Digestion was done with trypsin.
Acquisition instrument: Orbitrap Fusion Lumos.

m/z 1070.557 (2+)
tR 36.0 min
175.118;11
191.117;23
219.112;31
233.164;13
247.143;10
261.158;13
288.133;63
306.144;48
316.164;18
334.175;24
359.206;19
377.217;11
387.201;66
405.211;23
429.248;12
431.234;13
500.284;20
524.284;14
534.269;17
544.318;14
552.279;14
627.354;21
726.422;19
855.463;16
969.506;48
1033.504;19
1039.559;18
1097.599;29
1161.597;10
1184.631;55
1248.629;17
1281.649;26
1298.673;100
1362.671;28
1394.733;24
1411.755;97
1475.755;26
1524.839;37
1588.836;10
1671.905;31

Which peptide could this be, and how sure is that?
AFSVFILNSKNEVM(ox)LQQR
Reliability: 0.99

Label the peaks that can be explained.
y1 = 175.118; a2 = 191.117; b2 = 219.112; internal-FI-CO = 233.164; internal-VF = 247.143; internal-FI = 261.158; b3-H2O = 288.133; b3 = 306.144; internal-FSV-H2O = 316.164; internal-FSV = 334.175; a4 = 377.217; b4-H2O = 387.201; b4 = 405.211; y3 = 431.234; a5 = 524.284; b5-H2O = 534.269; y4 = 544.318; b5 = 552.279; y5-CH4SO = 627.354; y6-CH4SO = 726.422; y7-CH4SO = 855.463; y8-CH4SO = 969.506; y8 = 1033.504; y9-CH4SO = 1097.599; y9 = 1161.597; y10-CH4SO = 1184.631; y10 = 1248.629; y11-CH4SO = 1298.673; y11 = 1362.671; y12-CH4SO = 1411.755; y12 = 1475.755; y13-CH4SO = 1524.839; y13 = 1588.836; y14-CH4SO = 1671.905

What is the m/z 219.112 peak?
Ion b2 is the peak at m/z 219.112: the first 2 residues (AF), charge 1+.